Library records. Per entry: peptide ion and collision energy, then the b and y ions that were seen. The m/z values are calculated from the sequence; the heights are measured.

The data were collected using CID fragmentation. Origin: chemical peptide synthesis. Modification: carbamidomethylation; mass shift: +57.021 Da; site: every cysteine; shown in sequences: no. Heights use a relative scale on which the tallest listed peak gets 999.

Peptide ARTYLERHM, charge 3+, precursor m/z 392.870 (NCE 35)
150.058 139 y1
222.113 73 y3++
228.146 22 b2
286.634 50 y4++
287.117 50 y2
303.174 8 b5++
329.193 38 b3
343.176 173 y5++
367.695 8 b6++
424.708 122 y6++
443.218 90 y3
445.746 170 b7++
475.232 51 y7++
492.257 285 b4
514.275 999 b8++
553.282 9 y8++
572.261 218 y4
605.341 50 b5
685.345 34 y5
734.383 48 b6
848.408 22 y6
890.484 26 b7
949.456 1 y7

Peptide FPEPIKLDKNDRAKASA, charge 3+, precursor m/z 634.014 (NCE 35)
177.087 1 y2
188.613 1 y4++
224.132 2 y5++
245.128 44 b2
248.124 3 y3
302.182 18 y6++
374.171 58 b3
376.219 8 y4
413.247 12 b7++
416.717 10 y8++
447.256 7 y5
470.761 6 b8++
471.224 29 b4
480.765 345 y9++
534.808 20 b9++
538.278 22 y10++
594.820 58 y11++
603.357 50 y6
649.343 18 b11++
658.868 52 y12++
712.403 31 b6
715.410 39 y13++
718.384 19 y7
727.394 15 b12++
763.936 999 y14++
825.487 9 b7
826.960 101 b14++
828.457 245 y15++
832.427 52 y8
862.478 197 b15++
876.984 165 y16++
905.994 11 b16++
940.514 106 b8
960.522 28 y9
1068.609 8 b9
1075.549 9 y10
1182.652 2 b10
1188.633 11 y11
1297.679 7 b11
1316.728 2 y12
1429.812 1 y13

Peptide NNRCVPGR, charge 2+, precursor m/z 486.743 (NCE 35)
175.119 221 y1
229.093 70 b2
232.140 62 y2
273.116 15 b4++
329.193 999 y3
371.177 31 b6++
372.700 282 y6++
385.194 196 b3
428.262 277 y4
429.722 247 y7++
545.225 141 b4
588.292 589 y5
644.293 972 b5
741.346 17 b6
744.393 21 y6
798.368 443 b7
858.436 12 y7

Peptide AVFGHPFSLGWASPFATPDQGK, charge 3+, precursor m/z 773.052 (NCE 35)
224.114 1 y4++
256.634 5 b5++
305.161 1 b6++
318.181 3 b3
323.164 3 y6++
332.193 52 y3
375.203 11 b4
422.211 4 b8++
432.217 15 y8++
447.220 12 y4
478.753 7 b9++
480.743 673 y9++
512.262 31 b5
524.259 284 y10++
544.273 444 y5
559.777 46 y11++
600.303 243 b11++
609.314 15 b6
635.822 539 b12++
645.320 360 y6
652.817 47 y12++
679.338 999 b13++
681.328 51 y13++
716.357 260 y7
727.864 59 b14++
756.383 133 b7
781.386 5 y15++
801.399 121 b15++
836.917 349 b16++
843.415 34 b8
863.426 188 y8
887.441 427 b17++
903.446 26 y17++
956.499 63 b9
960.479 830 y9
971.976 11 y18++
993.481 33 b19++
1000.487 20 y19++
1013.520 114 b10
1047.510 279 y10
1057.510 85 b20++
1074.021 43 y20++
1118.548 69 y11
1123.555 8 y21++
1199.600 119 b11
1270.637 144 b12
1304.627 16 y12
1357.669 242 b13
1361.648 2 y13
1454.722 1 b14
1601.790 1 b15
1672.827 1 b16
1773.875 2 b17

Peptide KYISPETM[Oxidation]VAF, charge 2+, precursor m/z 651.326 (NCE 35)
237.123 157 y2
292.166 20 b2
336.192 38 y3
359.692 1 b6++
405.250 374 b3
410.216 18 b7++
483.227 81 y4
483.734 81 b8++
492.282 584 b4
533.268 526 b9++
568.786 999 b10++
584.275 65 y5
589.334 7 b5
713.317 3 y6
718.377 72 b6
810.370 465 y7
819.425 66 b7
897.402 542 y8
966.460 165 b8
1010.486 34 y9
1065.529 492 b9
1136.566 321 b10
1173.550 3 y10

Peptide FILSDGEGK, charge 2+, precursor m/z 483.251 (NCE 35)
147.113 1 y1
204.134 13 y2
261.160 351 b2
296.632 1 y6++
333.177 2 y3
353.174 7 y7++
374.244 71 b3
390.198 17 y4
409.716 2 y8++
461.276 16 b4
505.225 32 y5
576.303 10 b5
592.257 189 y6
633.324 1 b6
705.341 999 y7
762.367 16 b7
818.425 15 y8
819.388 7 b8

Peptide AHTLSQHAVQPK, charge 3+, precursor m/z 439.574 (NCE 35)
147.113 6 y1
209.103 246 b2
212.121 1 b4++
236.150 1 y4++
244.166 67 y2
255.637 2 b5++
271.668 1 y5++
310.151 36 b3
319.666 1 b6++
340.198 149 y6++
372.224 16 y3
388.196 107 b7++
404.227 16 y7++
423.714 117 b8++
447.743 70 y8++
471.293 140 y4
473.249 18 b9++
504.285 163 y9++
510.267 8 b5
537.278 44 b10++
542.330 197 y5
554.809 999 y10++
585.804 25 b11++
623.339 11 y11++
638.326 38 b6
679.389 50 y6
775.385 1 b7
807.447 4 y7
846.422 1 b8
894.479 16 y8
945.490 2 b9
1007.563 1 y9
1073.549 1 b10